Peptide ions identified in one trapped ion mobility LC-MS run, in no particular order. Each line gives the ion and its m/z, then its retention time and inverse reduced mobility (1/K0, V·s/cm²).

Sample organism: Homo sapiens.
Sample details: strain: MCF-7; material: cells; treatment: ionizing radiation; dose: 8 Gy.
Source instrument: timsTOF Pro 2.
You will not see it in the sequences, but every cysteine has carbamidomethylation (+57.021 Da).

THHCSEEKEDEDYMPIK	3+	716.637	8.2	0.922
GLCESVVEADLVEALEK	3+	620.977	76.8	0.909
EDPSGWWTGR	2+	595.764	34.6	0.886
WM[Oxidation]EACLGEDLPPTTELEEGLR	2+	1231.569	67.3	1.297
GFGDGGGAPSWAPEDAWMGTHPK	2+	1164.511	52.1	1.260
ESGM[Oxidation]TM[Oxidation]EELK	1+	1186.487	25.4	1.268
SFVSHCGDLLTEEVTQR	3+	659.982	38.5	0.862
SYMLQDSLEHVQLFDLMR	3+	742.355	79.0	0.932
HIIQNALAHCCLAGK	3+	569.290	18.3	0.877
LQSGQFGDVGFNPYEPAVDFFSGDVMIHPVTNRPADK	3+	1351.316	79.2	1.167
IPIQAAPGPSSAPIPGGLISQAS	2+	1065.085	66.8	1.254
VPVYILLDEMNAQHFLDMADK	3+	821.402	81.8	0.972
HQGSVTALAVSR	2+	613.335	8.8	0.930
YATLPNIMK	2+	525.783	35.5	0.849
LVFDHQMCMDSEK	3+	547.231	25.9	0.810
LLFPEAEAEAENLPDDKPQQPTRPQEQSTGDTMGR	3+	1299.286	43.9	1.189
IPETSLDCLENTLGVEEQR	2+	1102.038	62.7	1.225
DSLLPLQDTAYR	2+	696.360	48.8	1.007
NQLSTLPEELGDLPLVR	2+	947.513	76.2	1.162
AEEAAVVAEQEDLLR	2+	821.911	42.3	1.077
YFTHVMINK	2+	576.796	16.0	0.909
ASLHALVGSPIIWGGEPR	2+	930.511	54.5	1.159
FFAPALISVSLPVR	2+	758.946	79.4	1.055
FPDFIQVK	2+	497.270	48.2	0.845
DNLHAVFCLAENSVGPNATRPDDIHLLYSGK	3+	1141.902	67.0	1.194
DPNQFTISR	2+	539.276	18.7	0.857
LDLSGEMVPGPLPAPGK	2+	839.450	57.1	1.094
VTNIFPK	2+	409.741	18.4	0.762
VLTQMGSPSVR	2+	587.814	16.8	0.888
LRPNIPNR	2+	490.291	6.8	0.833
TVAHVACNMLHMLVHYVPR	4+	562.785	60.7	0.873
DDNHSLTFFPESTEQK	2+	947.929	38.4	1.135
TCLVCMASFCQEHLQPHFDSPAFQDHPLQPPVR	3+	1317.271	59.6	1.228
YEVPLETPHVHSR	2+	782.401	18.3	1.079
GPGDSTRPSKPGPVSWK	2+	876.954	8.9	1.089
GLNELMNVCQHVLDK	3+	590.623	48.8	0.840
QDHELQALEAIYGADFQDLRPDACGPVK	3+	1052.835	70.5	1.248
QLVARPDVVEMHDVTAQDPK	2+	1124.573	28.8	1.206
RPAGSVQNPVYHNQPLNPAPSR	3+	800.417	14.6	0.924
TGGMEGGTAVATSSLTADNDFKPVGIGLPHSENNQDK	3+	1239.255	49.5	1.273
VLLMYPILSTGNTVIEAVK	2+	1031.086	82.1	1.323
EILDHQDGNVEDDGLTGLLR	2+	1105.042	54.2	1.237
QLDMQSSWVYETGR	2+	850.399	43.2	1.083
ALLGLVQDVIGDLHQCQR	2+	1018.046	78.8	1.255
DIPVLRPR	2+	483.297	20.4	0.856
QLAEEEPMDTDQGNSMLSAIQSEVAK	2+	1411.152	66.7	1.351
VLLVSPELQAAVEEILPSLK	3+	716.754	88.5	0.973
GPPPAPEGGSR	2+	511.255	1.7	0.804
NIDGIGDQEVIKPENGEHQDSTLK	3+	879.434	26.4	1.078
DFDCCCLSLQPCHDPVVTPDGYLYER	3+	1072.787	62.0	1.044
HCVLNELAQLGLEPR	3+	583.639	57.0	0.882
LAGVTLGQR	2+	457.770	17.0	0.812
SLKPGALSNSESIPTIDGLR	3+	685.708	44.9	0.878